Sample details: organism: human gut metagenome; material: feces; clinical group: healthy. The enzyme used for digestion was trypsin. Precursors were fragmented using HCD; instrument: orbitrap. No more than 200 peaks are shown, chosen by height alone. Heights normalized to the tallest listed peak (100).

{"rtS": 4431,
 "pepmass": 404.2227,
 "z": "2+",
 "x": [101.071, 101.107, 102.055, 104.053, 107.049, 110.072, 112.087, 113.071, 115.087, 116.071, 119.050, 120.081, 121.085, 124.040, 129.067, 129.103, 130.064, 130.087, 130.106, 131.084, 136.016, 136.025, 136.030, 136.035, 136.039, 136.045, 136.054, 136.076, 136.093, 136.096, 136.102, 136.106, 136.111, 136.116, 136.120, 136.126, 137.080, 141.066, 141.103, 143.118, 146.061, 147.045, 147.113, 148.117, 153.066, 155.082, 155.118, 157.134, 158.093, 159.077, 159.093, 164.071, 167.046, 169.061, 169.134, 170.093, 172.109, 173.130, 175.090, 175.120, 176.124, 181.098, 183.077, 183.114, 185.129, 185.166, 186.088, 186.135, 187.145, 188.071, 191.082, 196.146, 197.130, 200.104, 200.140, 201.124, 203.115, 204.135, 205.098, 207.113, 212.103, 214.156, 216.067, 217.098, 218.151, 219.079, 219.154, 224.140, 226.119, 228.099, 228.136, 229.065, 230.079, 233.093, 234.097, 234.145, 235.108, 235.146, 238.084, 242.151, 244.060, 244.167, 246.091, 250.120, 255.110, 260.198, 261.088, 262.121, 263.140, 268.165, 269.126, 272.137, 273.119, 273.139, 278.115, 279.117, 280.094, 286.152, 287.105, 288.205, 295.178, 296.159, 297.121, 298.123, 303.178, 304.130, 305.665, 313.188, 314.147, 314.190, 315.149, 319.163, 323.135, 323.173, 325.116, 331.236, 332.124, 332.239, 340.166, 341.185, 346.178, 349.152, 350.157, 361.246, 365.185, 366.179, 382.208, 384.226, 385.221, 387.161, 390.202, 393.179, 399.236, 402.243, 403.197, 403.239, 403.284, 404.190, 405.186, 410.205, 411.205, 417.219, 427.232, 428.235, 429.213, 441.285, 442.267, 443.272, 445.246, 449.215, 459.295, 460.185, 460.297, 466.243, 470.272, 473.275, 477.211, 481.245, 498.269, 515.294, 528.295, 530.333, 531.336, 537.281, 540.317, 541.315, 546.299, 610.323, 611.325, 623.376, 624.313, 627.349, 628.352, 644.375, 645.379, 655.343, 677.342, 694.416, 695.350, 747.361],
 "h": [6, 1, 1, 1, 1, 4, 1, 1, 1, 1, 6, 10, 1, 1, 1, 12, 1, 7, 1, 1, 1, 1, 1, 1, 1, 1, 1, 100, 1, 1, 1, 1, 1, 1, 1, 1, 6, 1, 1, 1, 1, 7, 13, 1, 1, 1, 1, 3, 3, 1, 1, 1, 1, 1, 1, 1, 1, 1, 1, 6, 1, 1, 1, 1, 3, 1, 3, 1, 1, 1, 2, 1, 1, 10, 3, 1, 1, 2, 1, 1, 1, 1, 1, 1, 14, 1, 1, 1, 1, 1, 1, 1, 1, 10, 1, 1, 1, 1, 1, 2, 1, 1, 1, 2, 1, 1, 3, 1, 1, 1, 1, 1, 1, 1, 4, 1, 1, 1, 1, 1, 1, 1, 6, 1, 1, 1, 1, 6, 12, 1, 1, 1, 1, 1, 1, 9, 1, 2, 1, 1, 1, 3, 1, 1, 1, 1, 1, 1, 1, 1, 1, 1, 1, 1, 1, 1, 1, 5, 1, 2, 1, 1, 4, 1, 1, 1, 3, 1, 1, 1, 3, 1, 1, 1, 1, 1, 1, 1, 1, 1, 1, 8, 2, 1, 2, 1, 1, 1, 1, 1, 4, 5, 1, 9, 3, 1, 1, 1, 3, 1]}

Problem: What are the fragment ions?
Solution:
147.113,y_1 +K
218.151,y_2 +A
331.236,y_3 +L
459.295,y_4 +Q
530.333,y_5 +A
644.375,y_6 +N
278.115,b_2 +YN
349.152,b_3 +A
477.211,b_4 +Q
129.103,y_1-H2O
130.087,y_1-NH3
200.140,y_2-H2O
201.124,y_2-NH3
441.285,y_4-H2O
442.267,y_4-NH3
627.349,y_6-NH3
261.088,b_2-NH3
332.124,b_3-NH3
460.185,b_4-NH3
250.120,a_2
449.215,a_4
157.134,internal LA-CO
158.093,internal NA-CO
172.109,internal AQ-CO
185.129,internal LA
186.088,internal NA
200.104,internal AQ
214.156,internal QL-CO
242.151,internal QL
313.188,internal AQL
314.147,internal NAQ
384.226,internal AQLA
427.232,internal NAQL
101.071,imm(Q)
101.107,imm(K)
136.076,imm(Y)
130.106,y_1-H2O iso1
148.117,y_1 iso1
186.135,internal LA iso1
219.154,y_2 iso1
279.117,b_2 iso1
314.190,internal AQL iso1
315.149,internal NAQ iso1
332.239,y_3 iso1
350.157,b_3 iso1
428.235,internal NAQL iso1
443.272,y_4-NH3 iso1
460.297,y_4 iso1
531.336,y_5 iso1
628.352,y_6-NH3 iso1
645.379,y_6 iso1

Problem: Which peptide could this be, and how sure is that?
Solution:
#1 YNAQLAK - 99%

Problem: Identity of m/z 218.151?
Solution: Ion: y_2. m/z: 218.151. Corresponds to the last 2 residues (AK), charge 1+.